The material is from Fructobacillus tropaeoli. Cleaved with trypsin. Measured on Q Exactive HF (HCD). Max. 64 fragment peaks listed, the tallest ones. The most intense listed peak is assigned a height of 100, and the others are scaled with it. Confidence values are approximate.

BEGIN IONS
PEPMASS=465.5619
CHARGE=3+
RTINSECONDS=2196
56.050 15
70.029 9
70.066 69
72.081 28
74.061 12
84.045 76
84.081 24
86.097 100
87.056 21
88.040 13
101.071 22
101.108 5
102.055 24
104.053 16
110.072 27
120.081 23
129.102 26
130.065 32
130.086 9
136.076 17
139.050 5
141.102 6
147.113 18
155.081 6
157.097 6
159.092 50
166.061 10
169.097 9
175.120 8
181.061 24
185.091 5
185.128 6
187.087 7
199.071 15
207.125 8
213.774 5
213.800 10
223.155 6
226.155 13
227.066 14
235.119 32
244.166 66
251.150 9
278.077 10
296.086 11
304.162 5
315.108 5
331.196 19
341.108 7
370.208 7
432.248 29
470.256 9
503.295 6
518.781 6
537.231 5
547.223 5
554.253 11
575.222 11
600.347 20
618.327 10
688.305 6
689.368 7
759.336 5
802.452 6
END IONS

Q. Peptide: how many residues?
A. The peptide has 12 residues.

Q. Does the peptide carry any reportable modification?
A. No, none to report.

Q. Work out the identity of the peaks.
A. 70.066 [imm(P)], 74.061 [y1^2], 84.045 [imm(E-H2O)], 84.081 [imm(K-NH3)], 86.097 [imm(L/I)], 87.056 [imm(N)], 88.040 [imm(D)], 101.108 [imm(K)], 102.055 [a1], 110.072 [imm(H)], 129.102 [y1-H2O], 130.086 [y1-NH3], 147.113 [y1], 157.097 [y3-H2O^2], 159.092 [imm(W)], 185.091 [SP internal], 185.128 [LA internal], 207.125 [PH-CO internal], 223.155 [HL-CO internal], 226.155 [y2-H2O], 227.066 [b2-H2O], 235.119 [PH internal], 244.166 [y2], 251.150 [HL internal], 331.196 [y3], 341.108 [b3-H2O], 432.248 [y4], 470.256 [y8^2], 518.781 [y9^2], 575.222 [b5-H2O], 618.327 [y5], 688.305 [b6-H2O], 689.368 [y6], 759.336 [b7-H2O], 802.452 [y7]

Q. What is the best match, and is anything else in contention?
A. EDNPHLAWTSPK, 0.99

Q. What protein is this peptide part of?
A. MFS family (AraJ) (R53137_KAKDMLNK_00038, A0ABN9YL99), residues 223 to 234 (other genes whose proteins hold it: 1).

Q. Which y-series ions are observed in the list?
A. y1, y2, y3, y4, y5, y6, y7, y8 and y9.

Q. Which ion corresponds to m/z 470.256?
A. The peak at m/z 470.256 belongs to y8^2, i.e. the last 8 residues (HLAWTSPK), charge 2+.